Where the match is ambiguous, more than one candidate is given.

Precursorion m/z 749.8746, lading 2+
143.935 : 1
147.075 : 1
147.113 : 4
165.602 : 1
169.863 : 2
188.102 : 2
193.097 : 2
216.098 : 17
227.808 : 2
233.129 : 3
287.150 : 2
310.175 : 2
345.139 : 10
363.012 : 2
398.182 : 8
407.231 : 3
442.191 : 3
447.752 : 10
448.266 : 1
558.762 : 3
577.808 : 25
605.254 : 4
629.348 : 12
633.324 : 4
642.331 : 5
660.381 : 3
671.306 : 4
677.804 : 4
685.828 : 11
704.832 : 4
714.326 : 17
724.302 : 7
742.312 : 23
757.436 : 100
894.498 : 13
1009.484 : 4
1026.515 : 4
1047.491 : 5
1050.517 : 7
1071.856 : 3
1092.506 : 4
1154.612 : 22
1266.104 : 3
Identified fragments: 147.113 = y1+; 310.175 = y2+; 407.231 = y3+; 660.381 = y5+; 757.436 = y6+; 894.498 = y7+; 447.752 = y7++; 1154.612 = y9+; 577.808 = y9++; 642.331 = y10++; 216.098 = b2+; 345.139 = b3+; 442.191 = b4+; 605.254 = b5+; 742.312 = b6+; 1092.506 = b9+; 633.324 = y10-H2O++; 724.302 = b6-H2O+; 188.102 = a2+; 398.182 = PYH internal; 448.266 = PPRP internal
Peptide call: TNEPYHPPRPYK - near certain, 99%
Mods: none
Formula: C69H99N19O19
Monoisotopic mass: 1497.7365 Da
Error: -1.2 ppm
Bonds covered: 9 of 11
Observed mass: 1497.735 Da
Order not shown by the fragments: T1-N2, P8-R9

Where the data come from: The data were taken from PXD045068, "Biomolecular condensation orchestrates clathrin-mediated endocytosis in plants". The sample material stems from Arabidopsis thaliana. Conditions of this sample: strain: PSB-D; material: cell suspension culture. Cleavage enzyme: trypsin. Instrument for these spectra: Q Exactive.